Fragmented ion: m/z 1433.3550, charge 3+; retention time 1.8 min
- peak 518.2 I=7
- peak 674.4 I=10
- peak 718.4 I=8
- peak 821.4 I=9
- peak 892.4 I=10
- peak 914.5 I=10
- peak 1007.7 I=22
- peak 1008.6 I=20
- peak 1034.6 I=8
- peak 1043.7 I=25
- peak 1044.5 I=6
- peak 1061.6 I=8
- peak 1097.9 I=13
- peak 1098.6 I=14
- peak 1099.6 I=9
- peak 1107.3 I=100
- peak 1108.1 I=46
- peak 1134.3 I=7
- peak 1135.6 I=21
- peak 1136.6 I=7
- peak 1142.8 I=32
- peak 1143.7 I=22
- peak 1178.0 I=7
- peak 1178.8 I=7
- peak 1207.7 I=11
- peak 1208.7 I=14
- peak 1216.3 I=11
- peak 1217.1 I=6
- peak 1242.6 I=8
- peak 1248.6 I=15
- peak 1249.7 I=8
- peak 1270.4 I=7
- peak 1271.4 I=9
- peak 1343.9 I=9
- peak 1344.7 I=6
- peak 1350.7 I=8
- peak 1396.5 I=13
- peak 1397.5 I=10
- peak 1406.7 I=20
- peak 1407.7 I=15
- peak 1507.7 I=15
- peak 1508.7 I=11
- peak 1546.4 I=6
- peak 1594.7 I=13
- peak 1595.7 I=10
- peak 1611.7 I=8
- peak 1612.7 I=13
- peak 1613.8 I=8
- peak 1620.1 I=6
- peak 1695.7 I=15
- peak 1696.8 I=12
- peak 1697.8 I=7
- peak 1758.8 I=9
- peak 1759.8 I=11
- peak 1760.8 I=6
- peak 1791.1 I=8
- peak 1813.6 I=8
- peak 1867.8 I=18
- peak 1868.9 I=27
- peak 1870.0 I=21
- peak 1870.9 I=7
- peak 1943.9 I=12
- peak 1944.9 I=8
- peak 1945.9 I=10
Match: DFDAIRPVFFSTSQFGQAAPTFGDTSTGTLQDAFDLDALK (prob. 99%)
Error: -1.4 ppm | Matched intensity: 60% | Backbone bonds with an ion: 19 of 39 | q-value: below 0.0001 | Precursor neutral mass: 4297.043 Da
Annotation:
- y(6), 674.4
- b(6), 718.4
- y(7), 821.4
- y(8), 892.4
- b(8), 914.5
- b(19)^2, 1043.7
- b(9), 1061.6
- y(21)^2, 1107.3
- y(10), 1135.6
- y(10) 13C, 1136.6
- y(22)^2 or b(21)^2, 1142.8
- y(23)^2, 1178.0
- b(10), 1208.7
- b(22)^2, 1216.3
- y(11), 1248.6
- y(11) 13C, 1249.7
- b(12) or b(26)^2, 1396.5
- y(13), 1406.7
- y(13) 13C, 1407.7
- y(14), 1507.7
- y(14) 13C, 1508.7
- y(15), 1594.7
- y(15) 13C, 1595.7
- b(14), 1611.7
- y(16), 1695.7
- y(16) 13C, 1696.8
- b(15), 1758.8
- b(15) 13C, 1759.8
- y(34)^2, 1791.1
- y(18), 1867.8
- y(35)^2, 1868.9
- b(17), 1943.9
- b(17) 13C, 1944.9

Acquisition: The protease used was trypsin. Measurements were performed with LTQ Orbitrap Velos as the instrument. Fragment m/z values are accurate only to about 0.5.